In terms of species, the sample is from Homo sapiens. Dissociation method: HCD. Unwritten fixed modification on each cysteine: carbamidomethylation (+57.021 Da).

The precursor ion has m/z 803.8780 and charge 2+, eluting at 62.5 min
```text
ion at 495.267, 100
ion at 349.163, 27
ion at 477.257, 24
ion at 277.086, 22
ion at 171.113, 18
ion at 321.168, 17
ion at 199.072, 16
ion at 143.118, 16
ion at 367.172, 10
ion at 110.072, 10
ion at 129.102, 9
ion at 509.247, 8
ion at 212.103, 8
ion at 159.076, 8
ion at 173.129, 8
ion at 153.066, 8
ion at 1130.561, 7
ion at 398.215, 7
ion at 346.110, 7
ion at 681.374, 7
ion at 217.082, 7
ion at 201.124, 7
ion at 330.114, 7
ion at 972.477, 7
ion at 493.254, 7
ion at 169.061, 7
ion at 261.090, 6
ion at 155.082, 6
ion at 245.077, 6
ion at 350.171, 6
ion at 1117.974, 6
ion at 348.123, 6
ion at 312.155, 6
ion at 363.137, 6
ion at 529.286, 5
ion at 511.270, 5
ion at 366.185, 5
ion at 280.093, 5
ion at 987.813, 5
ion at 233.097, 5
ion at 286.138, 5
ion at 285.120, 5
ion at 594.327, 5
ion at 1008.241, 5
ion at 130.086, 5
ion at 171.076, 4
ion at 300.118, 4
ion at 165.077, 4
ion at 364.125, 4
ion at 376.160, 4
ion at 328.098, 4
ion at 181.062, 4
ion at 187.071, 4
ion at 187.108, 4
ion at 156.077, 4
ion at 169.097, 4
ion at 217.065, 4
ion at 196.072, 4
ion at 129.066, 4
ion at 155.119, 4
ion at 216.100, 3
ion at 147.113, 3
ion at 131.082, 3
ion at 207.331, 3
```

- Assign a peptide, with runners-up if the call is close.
  M(ox)ESISAGSFSVPGGHK (very high)

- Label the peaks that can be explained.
  - 495.267: y5
- 349.163: internal PGGH
- 277.086: b2
- 110.072: immonium H
- 129.102: y1-H2O
- 212.103: internal PGG
- 1130.561: y12
- 398.215: y4
- 346.110: b3-H2O
- 681.374: y7
- 130.086: y1-NH3
- 300.118: b3-CH4SO
- 216.100: internal SAG
- 147.113: y1

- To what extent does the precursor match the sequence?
  Theory gives m/z 803.8801; the error is then -2.6 ppm.

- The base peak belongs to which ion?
  The m/z 495.267 peak is y5, meaning the last 5 residues (PGGHK), charge 1+.

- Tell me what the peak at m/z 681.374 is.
  Identity of m/z 681.374: y7 - the last 7 residues (SVPGGHK), charge 1+.

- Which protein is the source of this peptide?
  Guanylate-binding protein 6 (GBP6, Q6ZN66), residues 418 to 433.